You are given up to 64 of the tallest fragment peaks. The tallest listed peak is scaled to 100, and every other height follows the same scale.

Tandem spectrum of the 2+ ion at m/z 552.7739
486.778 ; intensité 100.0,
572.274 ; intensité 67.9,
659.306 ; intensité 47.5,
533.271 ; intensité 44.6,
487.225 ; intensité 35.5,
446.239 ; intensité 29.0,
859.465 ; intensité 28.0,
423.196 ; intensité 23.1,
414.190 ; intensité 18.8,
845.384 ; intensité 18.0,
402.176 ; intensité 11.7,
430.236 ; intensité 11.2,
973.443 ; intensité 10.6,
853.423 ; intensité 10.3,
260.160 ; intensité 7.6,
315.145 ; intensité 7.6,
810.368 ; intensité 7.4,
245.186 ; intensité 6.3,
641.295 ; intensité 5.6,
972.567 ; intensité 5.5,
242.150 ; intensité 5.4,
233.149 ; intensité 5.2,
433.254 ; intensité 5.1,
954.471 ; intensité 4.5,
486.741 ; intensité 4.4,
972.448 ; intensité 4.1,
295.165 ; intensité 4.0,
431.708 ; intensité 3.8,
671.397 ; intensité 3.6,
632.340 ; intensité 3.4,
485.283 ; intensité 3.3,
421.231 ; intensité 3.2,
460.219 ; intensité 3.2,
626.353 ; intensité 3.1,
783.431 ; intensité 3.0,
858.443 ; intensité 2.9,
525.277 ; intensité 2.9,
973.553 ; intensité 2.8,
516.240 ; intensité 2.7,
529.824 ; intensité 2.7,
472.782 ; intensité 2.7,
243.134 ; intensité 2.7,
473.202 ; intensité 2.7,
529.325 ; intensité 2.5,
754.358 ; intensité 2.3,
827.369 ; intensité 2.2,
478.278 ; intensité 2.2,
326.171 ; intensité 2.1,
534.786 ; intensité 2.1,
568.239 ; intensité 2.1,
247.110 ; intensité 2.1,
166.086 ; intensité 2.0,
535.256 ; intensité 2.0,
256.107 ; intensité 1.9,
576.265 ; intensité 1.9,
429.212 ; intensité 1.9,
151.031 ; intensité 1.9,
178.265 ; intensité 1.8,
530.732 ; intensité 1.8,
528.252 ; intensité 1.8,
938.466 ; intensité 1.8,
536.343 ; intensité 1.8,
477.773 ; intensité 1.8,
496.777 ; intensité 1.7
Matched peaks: {"572.274": "b5+", "659.306": "b6+", "533.271": "y4+", "446.239": "y3+", "845.384": "b7+", "402.176": "int(SWQ)", "973.443": "b8+", "260.160": "y2+", "315.145": "int(WQ)", "641.295": "b6-H2O+", "242.150": "y2-H2O+", "632.340": "y5+", "516.240": "y4-NH3+", "243.134": "y2-NH3+", "473.202": "b4+", "827.369": "b7-H2O+", "326.171": "int(PEV)", "247.110": "b2+", "429.212": "y3-NH3+"}
Sequence: VM(ox)PEVSWQL, probability 99%
Mods: oxidation on M2; Molecular formula: C50H77N11O15S; Calculated monoisotopic mass: 1103.5321 Da; Backbone bonds with an ion: 6 of 8; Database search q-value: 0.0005

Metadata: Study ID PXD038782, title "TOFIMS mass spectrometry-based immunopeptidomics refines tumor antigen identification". Sampled organism(s): Homo sapiens. HLA class I and II immunoaffinity purification (W6/32, Tü39, L243); peptides analysed in technical replicates on nanoElute-timsTOF Pro in PASEF mode with CID, or on Ultimate 3000-Orbitrap Fusion Lumos with CID/HCD, 90 min gradient. Sample conditions: extract: HLA ligand immunoaffinity purification; method: Orbitrap Fusion Lumos DDA. Sample preparation did not include digestion with a protease. Fragmentation was done with CID.